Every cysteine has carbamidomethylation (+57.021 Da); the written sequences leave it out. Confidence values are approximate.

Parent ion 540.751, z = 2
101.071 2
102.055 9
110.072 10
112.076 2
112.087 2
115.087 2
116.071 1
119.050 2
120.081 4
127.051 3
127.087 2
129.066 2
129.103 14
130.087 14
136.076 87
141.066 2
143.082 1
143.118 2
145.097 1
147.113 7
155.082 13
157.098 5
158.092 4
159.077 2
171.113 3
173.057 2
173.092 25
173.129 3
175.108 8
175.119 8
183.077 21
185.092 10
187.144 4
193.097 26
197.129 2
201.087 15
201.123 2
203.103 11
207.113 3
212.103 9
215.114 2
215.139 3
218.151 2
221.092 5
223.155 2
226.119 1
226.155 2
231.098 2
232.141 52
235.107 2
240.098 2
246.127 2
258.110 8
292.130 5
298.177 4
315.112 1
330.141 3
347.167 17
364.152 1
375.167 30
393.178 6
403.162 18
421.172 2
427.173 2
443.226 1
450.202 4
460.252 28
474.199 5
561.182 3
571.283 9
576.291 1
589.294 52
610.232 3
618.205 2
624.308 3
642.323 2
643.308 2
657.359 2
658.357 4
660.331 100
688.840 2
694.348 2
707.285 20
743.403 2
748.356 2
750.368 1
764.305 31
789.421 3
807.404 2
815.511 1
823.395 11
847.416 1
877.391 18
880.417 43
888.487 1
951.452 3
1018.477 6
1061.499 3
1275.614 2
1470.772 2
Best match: EAGYAEIDGR (confidence 0.99)
Formula: C45H69N13O18 | Monoisotopic mass: 1079.4884 Da | Bonds covered: 9 of 9 | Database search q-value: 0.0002 | Organism: Trypanosoma brucei | Order taken from the database: none
Peak assignments: 101.071 int AG-CO; 102.055 a1; 112.087 immonium R-NH3; 129.066 int AG; 136.076 immonium Y; 158.092 y1-NH3; 173.057 int DG; 173.092 a2; 175.119 y1; 183.077 b2-H2O; 193.097 int GY-CO; 201.087 b2; 207.113 int YA-CO; 215.114 y2-NH3; 221.092 int GY; 232.141 y2; 235.107 int YA; 240.098 b3-H2O; 258.110 b3; 292.130 int AGY; 330.141 y3-NH3; 347.167 y3; 364.152 int YAE; 393.178 a4; 403.162 b4-H2O; 421.172 b4; 443.226 y4-NH3; 460.252 y4; 474.199 b5-H2O; 571.283 y5-H2O; 589.294 y5; 642.323 y6-H2O; 643.308 y6-NH3; 660.331 y6; 823.395 y7; 880.417 y8; 951.452 y9

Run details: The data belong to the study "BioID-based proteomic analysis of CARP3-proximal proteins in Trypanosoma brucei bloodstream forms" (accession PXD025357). The sample was sourced from Trypanosoma brucei. Enzyme used for proteolysis: trypsin. Acquired on Q Exactive. Fragment m/z values are singly charged equivalents where a charge could be assigned, and as recorded otherwise.